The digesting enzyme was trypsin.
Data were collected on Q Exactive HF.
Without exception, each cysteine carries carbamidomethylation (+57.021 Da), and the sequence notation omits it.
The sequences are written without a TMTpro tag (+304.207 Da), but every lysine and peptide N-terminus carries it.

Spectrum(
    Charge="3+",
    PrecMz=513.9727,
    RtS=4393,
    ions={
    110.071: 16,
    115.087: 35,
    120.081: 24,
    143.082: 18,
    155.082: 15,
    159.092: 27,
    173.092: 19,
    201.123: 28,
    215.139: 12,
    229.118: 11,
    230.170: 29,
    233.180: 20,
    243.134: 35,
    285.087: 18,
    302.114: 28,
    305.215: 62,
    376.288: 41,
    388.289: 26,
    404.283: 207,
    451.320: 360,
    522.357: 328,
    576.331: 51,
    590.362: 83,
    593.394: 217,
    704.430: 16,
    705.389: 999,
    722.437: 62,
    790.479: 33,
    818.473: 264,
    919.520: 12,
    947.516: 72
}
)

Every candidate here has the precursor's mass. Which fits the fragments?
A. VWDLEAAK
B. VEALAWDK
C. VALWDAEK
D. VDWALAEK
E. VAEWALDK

Answer A: VWDLEAAK. The matched b and y ions number 9 for A, 2 for B, 2 for C, 3 for D and 2 for E.

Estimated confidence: very high
Peak annotations: 451.32 is y1+, 522.36 is y2+, 593.39 is y3+, 722.44 is y4+, 404.28 is b1+, 590.36 is b2+, 705.39 is b3+, 818.47 is b4+, 947.52 is b5+, 704.43 is y4-H2O+, 376.29 is a1+, 790.48 is a4+, 919.52 is a5+, 115.09 is int(AA-CO), 143.08 is int(AA), 201.12 is int(DL-CO), 215.14 is int(LE-CO), 229.12 is int(DL), 243.13 is int(LE), 302.11 is int(WD), 159.09 is imm. W, 305.22 is cleaved tag